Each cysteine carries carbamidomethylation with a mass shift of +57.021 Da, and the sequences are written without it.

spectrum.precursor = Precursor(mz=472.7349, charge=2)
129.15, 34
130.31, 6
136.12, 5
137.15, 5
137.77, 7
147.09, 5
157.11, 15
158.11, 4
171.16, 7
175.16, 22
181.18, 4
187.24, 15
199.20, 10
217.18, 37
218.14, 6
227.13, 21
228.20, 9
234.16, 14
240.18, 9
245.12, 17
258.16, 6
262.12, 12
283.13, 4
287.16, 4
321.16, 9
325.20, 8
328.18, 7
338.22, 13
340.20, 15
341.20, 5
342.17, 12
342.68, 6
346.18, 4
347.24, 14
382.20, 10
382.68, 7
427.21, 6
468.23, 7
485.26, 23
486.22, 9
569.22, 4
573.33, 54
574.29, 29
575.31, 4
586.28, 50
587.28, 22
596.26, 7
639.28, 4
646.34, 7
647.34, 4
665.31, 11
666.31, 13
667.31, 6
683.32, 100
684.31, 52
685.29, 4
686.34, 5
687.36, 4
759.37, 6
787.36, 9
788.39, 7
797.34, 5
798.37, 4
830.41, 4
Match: FNPTFYR
Est. probability: 0.99
Modified residues: none | Elemental formula: C46H61N11O11 | Mass error: +0.0 ppm | Intensity explained: 50% | Bond coverage: 6 of 6 | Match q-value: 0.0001 | Protein's organism: Trichodesmium erythraeum
Peak assignments:
129.15, 34 ?
130.31, 6 ?
136.12, 5 Y immonium
137.15, 5 ?
137.77, 7 ?
147.09, 5 ?
157.11, 15 y(1)-H2O
158.11, 4 ?
171.16, 7 ?
175.16, 22 y(1)
181.18, 4 ?
187.24, 15 ?
199.20, 10 ?
217.18, 37 ?
218.14, 6 ?
227.13, 21 ?
228.20, 9 ?
234.16, 14 a(2)
240.18, 9 ?
245.12, 17 b(2)-NH3
258.16, 6 ?
262.12, 12 b(2)
283.13, 4 ?
287.16, 4 ?
321.16, 9 y(2)-NH3
325.20, 8 ?
328.18, 7 ?
338.22, 13 y(2)
340.20, 15 ?
341.20, 5 ?
342.17, 12 b(3)-NH3
342.68, 6 ?
346.18, 4 ?
347.24, 14 ?
382.20, 10 ?
382.68, 7 ?
427.21, 6 ?
468.23, 7 y(3)-NH3
485.26, 23 y(3)
486.22, 9 y(3) iso1
569.22, 4 y(4)-NH3
573.33, 54 ?
574.29, 29 ?
575.31, 4 ?
586.28, 50 y(4)
587.28, 22 y(4) iso1
596.26, 7 ?
639.28, 4 ?
646.34, 7 ?
647.34, 4 ?
665.31, 11 y(5)-H2O
666.31, 13 y(5)-NH3
667.31, 6 y(5)-NH3 iso1
683.32, 100 y(5)
684.31, 52 y(5) iso1
685.29, 4 ?
686.34, 5 ?
687.36, 4 ?
759.37, 6 ?
787.36, 9 ?
788.39, 7 ?
797.34, 5 y(6)
798.37, 4 ?
830.41, 4 ?

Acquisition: Organism(s): Trichodesmium erythraeum IMS101. The sample: strain: IMS101. Enzyme: trypsin. Mass spectrometer used: Orbitrap Fusion. Expect fragment mass errors of up to 0.5 m/z.